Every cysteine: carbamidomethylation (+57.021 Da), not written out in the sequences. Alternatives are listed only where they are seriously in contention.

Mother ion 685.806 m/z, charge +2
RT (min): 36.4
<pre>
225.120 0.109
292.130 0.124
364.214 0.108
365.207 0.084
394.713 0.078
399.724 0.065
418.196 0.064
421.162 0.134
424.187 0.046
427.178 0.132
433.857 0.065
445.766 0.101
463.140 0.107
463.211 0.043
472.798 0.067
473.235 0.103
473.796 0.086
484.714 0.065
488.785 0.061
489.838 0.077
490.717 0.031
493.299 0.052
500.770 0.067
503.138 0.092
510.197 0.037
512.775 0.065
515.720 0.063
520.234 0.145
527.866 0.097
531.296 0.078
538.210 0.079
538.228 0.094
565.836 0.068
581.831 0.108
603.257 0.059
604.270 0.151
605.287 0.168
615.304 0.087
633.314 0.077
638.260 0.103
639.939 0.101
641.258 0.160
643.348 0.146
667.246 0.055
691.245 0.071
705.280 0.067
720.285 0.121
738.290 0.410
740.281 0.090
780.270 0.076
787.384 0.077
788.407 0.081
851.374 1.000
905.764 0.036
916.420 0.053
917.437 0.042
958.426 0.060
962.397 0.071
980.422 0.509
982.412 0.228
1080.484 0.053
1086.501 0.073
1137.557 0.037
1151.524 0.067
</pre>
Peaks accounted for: [(538.210, "y4"), (667.246, "y5 +E"), (738.290, "y6 +A"), (851.374, "y7 +L"), (980.422, "y8 +E"), (490.717, "y8^2+"), (292.130, "b3 +GYA"), (520.234, "b5 +VE"), (633.314, "b6 +L"), (603.257, "y5-CH4SO"), (720.285, "y6-H2O"), (916.420, "y8-CH4SO"), (962.397, "y8-H2O"), (615.304, "b6-H2O"), (463.211, "int. YAVE")]
Likeliest peptide: GYAVELAEDM(ox)EK
Certainty: probable, 90%
Runners-up: none found
Modified residues: oxidation on M10 | Backbone bonds with an ion: 6 of 11 | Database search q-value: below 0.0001 | Protein's organism: Bos taurus | Precursor neutral mass: 1369.597 Da | Order not shown by the fragments: G1-A3, D9-K12

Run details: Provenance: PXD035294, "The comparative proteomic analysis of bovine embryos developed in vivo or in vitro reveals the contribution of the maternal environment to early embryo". The sample was taken from Bos taurus. Conditions of this sample: material: pool of 4 embryos; time: 4-6 cell stage. Proteins were proteolysed with trypsin. MS instrument: timsTOF.